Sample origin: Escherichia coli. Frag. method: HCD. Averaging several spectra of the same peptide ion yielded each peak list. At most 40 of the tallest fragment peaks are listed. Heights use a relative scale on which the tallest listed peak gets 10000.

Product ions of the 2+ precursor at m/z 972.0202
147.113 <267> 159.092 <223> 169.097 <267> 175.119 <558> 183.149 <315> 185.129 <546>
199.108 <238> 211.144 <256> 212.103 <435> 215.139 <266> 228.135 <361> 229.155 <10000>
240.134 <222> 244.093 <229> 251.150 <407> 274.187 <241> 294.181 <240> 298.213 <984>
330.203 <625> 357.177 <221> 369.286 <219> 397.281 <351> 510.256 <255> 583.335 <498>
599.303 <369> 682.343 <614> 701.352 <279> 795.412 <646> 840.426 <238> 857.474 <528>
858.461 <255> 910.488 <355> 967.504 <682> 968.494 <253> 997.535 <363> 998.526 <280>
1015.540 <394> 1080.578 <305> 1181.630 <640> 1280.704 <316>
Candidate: LAIVSTSNAGTPLTTDATPL (confidence 0.90)
Elemental formula: C84H143N21O31
Monoisotopic mass: 1942.0259 Da
Backbone bonds with an ion: 7 of 19
Protein match: Superoxide dismutase [Fe] (sodB, P0AGD3)
Peak assignments: y2+ at 229.155, y3+ at 330.203, b2+ at 185.129, b3+ at 298.213, b4+ at 397.281, b9+ at 857.474, b11+ at 1015.540, y2-H2O+ at 211.144, y6-H2O+ at 599.303, y9-H2O+ at 910.488, b11-H2O+ at 997.535, a4+ at 369.286, internal TP at 199.108, internal LT at 215.139, b11-H2O+ isotope at 998.526